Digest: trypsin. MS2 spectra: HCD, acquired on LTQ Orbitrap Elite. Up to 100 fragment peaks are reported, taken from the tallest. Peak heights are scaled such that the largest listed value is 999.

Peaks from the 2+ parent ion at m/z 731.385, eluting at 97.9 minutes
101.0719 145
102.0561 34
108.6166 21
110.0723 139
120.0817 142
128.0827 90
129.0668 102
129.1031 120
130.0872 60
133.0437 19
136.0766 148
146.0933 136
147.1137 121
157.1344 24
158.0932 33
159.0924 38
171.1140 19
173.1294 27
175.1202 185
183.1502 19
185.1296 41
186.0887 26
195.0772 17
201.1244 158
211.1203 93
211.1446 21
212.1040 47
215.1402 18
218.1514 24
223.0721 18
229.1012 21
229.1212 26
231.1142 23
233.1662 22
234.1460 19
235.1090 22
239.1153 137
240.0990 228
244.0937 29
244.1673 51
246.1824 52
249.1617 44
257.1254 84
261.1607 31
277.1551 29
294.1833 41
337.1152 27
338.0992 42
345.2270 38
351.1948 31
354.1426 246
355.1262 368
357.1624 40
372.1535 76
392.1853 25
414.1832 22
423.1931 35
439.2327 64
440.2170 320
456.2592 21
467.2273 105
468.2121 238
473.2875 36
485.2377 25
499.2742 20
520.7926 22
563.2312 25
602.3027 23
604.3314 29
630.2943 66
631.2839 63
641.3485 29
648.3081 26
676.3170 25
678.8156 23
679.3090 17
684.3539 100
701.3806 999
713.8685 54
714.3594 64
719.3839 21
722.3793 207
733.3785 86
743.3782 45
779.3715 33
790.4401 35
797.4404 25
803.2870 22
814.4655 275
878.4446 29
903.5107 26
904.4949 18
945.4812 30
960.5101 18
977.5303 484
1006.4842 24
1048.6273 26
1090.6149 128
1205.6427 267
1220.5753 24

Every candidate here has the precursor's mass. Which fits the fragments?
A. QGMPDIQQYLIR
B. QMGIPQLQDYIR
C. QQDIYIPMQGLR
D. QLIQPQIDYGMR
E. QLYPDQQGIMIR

Answer: C, QQDIYIPMQGLR. Number of matched b and y ions: 3 for A, 1 for B, 14 for C, 1 for D and 2 for E.

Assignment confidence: confident, 99%
Interpreted peaks: 175.12 y1 | 345.23 y3 | 473.29 y4 | 604.33 y5 | 701.38 y6 | 351.19 y6(2+) | 814.47 y7 | 977.53 y8 | 1090.61 y9 | 1205.64 y10 | 257.13 b2 | 372.15 b3 | 485.24 b4 | 648.31 b5 | 158.09 y1-NH3 | 456.26 y4-NH3 | 684.35 y6-NH3 | 797.44 y7-NH3 | 960.51 y8-NH3 | 239.12 b2-H2O | 240.10 b2-NH3 | 354.14 b3-H2O | 355.13 b3-NH3 | 467.23 b4-H2O | 468.21 b4-NH3 | 630.29 b5-H2O | 743.38 b6-H2O | 101.07 a1 | 722.38 precursor-H2O(2+) | 171.11 int. GL | 183.15 int. IP-CO | 186.09 int. QG | 201.12 int. DI-CO | 211.14 int. IP | 229.10 int. PM | 229.12 int. DI | 244.09 int. QD | 249.16 int. IY-CO | 277.16 int. IY | 357.16 int. PMQ | 392.19 int. DIY | 414.18 int. PMQG | 136.08 Y immonium